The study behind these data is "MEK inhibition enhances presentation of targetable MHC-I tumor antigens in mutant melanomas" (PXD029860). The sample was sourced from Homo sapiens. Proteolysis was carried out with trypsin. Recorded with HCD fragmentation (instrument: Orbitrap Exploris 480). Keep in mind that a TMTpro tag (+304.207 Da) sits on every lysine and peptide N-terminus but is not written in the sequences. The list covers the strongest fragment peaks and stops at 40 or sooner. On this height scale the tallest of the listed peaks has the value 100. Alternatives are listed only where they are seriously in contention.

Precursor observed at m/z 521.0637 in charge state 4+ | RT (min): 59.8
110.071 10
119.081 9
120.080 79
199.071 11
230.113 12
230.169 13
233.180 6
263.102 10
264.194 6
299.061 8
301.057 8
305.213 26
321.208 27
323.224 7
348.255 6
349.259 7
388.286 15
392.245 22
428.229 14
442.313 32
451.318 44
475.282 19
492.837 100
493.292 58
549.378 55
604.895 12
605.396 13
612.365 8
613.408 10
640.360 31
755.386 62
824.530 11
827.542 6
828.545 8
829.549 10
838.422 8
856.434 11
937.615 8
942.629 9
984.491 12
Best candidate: STFDTQITKK
Reliability: confident
PTMs: only the fixed ones | Chemical formula: C75[13C]21H160N16[15N]6O27 | Calculated mass: 2080.2350 Da | Precursor mass error: -4.5 ppm | Intensity explained: 75% | Protein match: DNA-dependent protein kinase catalytic subunit (PRKDC, P78527) | Organism: Homo sapiens | Measured neutral mass: 2080.226 Da | Termini: one end was not made by the enzyme
Peak annotations: imm. F = 120.080, int(TQ) = 230.113, int(FD) = 263.102, cleaved tag = 305.213, b1 = 392.245, y2^2 = 442.313, y1 = 451.318, b2-H2O = 475.282, y3^2 = 492.837, b2 = 493.292, y4^2 = 549.378, y5-NH3^2 = 604.895, y5-NH3^2 isotope = 605.396, a3 = 612.365, y5^2 = 613.408, b3 = 640.360, b4 = 755.386, b5-H2O = 838.422, b5 = 856.434, b6 = 984.491